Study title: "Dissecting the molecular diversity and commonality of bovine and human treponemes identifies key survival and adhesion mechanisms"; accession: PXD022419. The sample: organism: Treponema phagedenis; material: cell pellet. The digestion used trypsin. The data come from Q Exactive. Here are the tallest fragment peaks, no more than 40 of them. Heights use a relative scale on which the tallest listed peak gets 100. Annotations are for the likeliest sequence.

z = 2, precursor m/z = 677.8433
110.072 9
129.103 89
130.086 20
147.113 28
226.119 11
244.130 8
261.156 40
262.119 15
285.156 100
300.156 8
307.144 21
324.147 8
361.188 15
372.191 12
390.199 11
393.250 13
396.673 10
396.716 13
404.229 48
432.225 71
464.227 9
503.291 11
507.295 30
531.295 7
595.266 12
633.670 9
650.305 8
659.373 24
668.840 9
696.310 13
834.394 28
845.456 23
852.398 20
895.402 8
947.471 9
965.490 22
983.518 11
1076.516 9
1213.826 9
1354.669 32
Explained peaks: 147.113 -> y(1), 261.156 -> y(2), 390.199 -> y(3), 659.373 -> y(6), 845.456 -> y(7), 696.310 -> b(5), 852.398 -> b(7), 965.490 -> b(8), 129.103 -> y(1)-H2O, 130.086 -> y(1)-NH3, 244.130 -> y(2)-NH3, 372.191 -> y(3)-H2O, 834.394 -> b(7)-H2O, 947.471 -> b(8)-H2O, 1076.516 -> b(9)-H2O, 668.840 -> prec-H2O++, 110.072 -> H immonium
Plausible peptides:
* EKDHWGVIENK (almost certain)
Mods: none
Theoretical neutral mass: 1353.6677 Da
Explained intensity: 44%
Measured neutral mass: 1353.672 Da
Order taken from the database: E1-H4, G6-V7